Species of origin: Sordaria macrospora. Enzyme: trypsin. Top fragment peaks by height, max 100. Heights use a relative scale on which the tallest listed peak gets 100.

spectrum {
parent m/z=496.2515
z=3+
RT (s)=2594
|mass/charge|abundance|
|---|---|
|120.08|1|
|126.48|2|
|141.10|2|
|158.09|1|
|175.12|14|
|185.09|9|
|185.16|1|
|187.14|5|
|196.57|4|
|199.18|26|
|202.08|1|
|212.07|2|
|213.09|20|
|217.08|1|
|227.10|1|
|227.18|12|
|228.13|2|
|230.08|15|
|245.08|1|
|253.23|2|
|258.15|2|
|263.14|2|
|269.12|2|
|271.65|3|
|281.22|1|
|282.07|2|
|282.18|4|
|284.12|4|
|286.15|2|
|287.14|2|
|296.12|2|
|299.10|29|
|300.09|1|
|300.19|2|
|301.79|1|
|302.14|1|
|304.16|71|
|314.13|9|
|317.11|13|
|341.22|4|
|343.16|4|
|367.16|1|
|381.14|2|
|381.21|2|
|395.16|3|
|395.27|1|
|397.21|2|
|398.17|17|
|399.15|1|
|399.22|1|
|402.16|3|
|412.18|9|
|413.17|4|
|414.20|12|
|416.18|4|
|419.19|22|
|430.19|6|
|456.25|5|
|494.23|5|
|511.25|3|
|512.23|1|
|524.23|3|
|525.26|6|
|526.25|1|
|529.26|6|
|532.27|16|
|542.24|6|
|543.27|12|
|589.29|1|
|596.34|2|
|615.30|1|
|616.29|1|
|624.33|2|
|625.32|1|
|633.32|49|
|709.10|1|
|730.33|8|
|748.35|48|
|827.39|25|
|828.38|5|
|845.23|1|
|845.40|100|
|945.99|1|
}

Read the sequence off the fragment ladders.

The precursor has m/z 496.2515 and charge 3+, which gives a neutral mass of 1485.733 Da.

y-ion series, C-terminus onward, starting at 19.018 (water plus a proton):
y1 175.12: +156.10 = R
y2 304.16: +129.04 = E
y3 419.19: +115.03 = D
y4 532.27: +113.08 = L/I
y5 633.32: +101.05 = T
y6 748.35: +115.03 = D
y7 845.40: +97.05 = P
What remains between the final y ion and the whole peptide (MH+)? 641.34 = a gap of unknown composition

Reading from the N-terminal end, the b series starts at a proton (1.007):
b2 227.18: +226.17 = perhaps L/I + L/I
b3 341.22: +114.04 = N
b4 456.25: +115.03 = D
b5 543.27: +87.02 = S

Given the precursor mass, the b ion at 543.27 and the y ion at 845.40 break bonds that are 99.08 apart: V

Result: [226.17]NDSVPDTLDER, incomplete where a mass is shown. Read L as L or I.

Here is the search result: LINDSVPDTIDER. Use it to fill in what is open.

- LI: calculated 226.168, observed 226.17
Whole peptide: calculated 1485.731 Da, measured 1485.733.

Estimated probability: 0.99
Fragment ions:
158.09  y1-NH3
175.12  y1
185.09  internal PD-CO
199.18  a2
202.08  internal ND-CO
213.09  internal PD
217.08  internal DT
227.18  b2
228.13  internal IN
230.08  internal ND
245.08  internal DE
284.12  internal DSV-H2O
286.15  y2-H2O
287.14  y2-NH3
296.12  internal PDT-H2O
299.10  internal NDS-H2O
302.14  internal DSV
304.16  y2
314.13  internal PDT
317.11  internal NDS
341.22  b3
343.16  internal IND
402.16  y3-NH3
414.20  y7-H2O^2+
416.18  internal NDSV
419.19  y3
430.19  internal INDS
456.25  b4
525.26  b5-H2O
526.25  b5-NH3
532.27  y4
542.24  internal PDTID
543.27  b5
615.30  y5-H2O
616.29  y5-NH3
624.33  b6-H2O
625.32  b6-NH3
633.32  y5
730.33  y6-H2O
748.35  y6
827.39  y7-H2O
828.38  y7-NH3
845.40  y7